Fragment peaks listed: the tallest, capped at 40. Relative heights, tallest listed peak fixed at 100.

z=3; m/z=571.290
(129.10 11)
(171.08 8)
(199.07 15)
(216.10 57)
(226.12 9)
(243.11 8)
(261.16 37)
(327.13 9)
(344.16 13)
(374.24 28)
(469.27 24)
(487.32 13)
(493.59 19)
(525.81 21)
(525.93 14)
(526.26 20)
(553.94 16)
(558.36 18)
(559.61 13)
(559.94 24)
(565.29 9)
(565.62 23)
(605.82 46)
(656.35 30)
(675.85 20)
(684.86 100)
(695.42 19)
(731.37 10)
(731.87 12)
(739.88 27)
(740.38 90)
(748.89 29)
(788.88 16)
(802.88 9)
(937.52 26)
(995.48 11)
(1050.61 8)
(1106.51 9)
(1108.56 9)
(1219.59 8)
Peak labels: 261.16 -> y2, 374.24 -> y3, 487.32 -> y4, 558.36 -> y5, 695.42 -> y6, 937.52 -> y8, 469.27 -> y8^2, 1050.61 -> y9, 525.81 -> y9^2, 605.82 -> y10^2, 656.35 -> y11^2, 684.86 -> y12^2, 748.89 -> y13^2, 216.10 -> b2, 344.16 -> b3, 129.10 -> y1-H2O, 675.85 -> y12-H2O^2, 739.88 -> y13-H2O^2, 740.38 -> y13-NH3^2, 199.07 -> b2-NH3, 327.13 -> b3-NH3, 565.29 -> p-H2O^3, 565.62 -> p-NH3^3, 243.11 -> int. NQ
Best hit: TNQGTC[Carbamidomethyl]INQHAIINK
Confidence: very strong
Other contenders: none
Mods: carbamidomethylation on C6; Monoisotopic mass: 1710.8472 Da; Source protein: DNA-directed RNA polymerase subunit beta (rpoB, Q3ZX01); Location: 687-701; Order taken from the database: T1-N2, N8-Q9, N14-K15

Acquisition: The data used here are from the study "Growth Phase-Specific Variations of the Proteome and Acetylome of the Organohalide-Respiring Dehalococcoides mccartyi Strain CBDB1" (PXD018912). The sample comes from Dehalococcoides mccartyi CBDB1. Conditions of this sample: strain: CBDB1; material: cells; medium: carbonate-buffered synthetic medium with acetate, hydrogen and 1,2,3-trichlorobenzene. Digestion of the proteins employed trypsin.